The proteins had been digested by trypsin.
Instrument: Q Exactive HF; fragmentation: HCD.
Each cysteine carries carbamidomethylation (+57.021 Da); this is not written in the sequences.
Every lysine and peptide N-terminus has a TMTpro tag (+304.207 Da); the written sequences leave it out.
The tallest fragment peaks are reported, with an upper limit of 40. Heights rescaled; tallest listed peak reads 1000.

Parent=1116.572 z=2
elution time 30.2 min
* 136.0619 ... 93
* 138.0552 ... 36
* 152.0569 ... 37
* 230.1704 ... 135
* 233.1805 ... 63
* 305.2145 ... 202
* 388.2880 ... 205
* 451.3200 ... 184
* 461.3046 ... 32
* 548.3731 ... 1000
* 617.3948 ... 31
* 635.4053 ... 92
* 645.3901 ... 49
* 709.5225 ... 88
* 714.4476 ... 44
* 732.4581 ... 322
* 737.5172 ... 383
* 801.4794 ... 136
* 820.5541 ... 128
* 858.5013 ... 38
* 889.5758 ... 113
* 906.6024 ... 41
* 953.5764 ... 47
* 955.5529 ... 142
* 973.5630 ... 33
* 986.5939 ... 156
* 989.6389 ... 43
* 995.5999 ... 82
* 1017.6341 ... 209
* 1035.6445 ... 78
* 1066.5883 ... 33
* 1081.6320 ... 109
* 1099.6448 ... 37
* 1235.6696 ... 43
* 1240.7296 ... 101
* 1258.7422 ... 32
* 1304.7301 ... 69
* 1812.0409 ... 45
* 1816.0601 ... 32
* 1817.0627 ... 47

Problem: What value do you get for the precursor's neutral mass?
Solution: That works out to 2231.129 Da: (m/z − 1.00728) × 2.

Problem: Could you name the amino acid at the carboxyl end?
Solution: Lysine, written K.

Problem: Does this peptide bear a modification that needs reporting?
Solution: Yes, report oxidation on M2, phosphorylation on S3 and phosphorylation on S7.

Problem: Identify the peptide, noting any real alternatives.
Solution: KM[Oxidation]S[Phospho]QPGS[Phospho]PSPK, almost certain, 99%

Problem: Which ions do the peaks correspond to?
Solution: 305.21 (intact tag) | 451.32 (y1) | 548.37 (y2) | 617.39 (y3-H2O) | 635.41 (y3) | 709.52 (a1) | 714.45 (y4-H2O) | 732.46 (y4) | 737.52 (b1) | 801.48 (y5-H3PO4) | 820.55 (b2-CH4SO) | 858.50 (y6-H3PO4) | 953.58 (b3-H3PO4) | 955.55 (y7-H3PO4) | 1081.63 (b4-H3PO4)

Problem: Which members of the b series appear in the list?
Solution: b1.